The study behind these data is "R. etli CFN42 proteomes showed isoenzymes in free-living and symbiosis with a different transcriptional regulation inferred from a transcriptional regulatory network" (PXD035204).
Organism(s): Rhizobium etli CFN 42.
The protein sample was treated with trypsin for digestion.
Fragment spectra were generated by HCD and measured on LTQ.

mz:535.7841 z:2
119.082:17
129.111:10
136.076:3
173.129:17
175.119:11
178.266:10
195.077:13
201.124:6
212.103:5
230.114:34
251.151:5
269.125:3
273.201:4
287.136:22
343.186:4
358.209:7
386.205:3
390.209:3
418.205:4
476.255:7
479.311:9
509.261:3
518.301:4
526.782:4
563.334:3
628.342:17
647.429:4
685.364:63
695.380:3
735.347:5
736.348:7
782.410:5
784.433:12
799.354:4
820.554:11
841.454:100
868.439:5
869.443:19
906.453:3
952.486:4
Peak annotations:
- y1 +R, 175.12
- y3 +NE, 418.21
- y5 +PL, 628.34
- y6 +G, 685.36
- y6++, 343.19
- y7 +V, 784.43
- y8 +G, 841.45
- b2 +TQ, 230.11
- b3 +G, 287.14
- b4 +V, 386.21
- y9-NH3, 952.49
- y9-H2O++, 476.26
- b2-H2O, 212.10
- b3-H2O, 269.13
- a4, 358.21
- precursor-H2O++, 526.78
Plausible peptides:
  TQGVGPLNER: 99%
Mods: none
Chemical formula: C44H75N15O16
Theoretical neutral mass: 1069.5516 Da
Bond coverage: 6 of 9
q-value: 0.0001
Protein: histidine kinase (RHE_CH00030, Q2KE73)
Residues: 656-665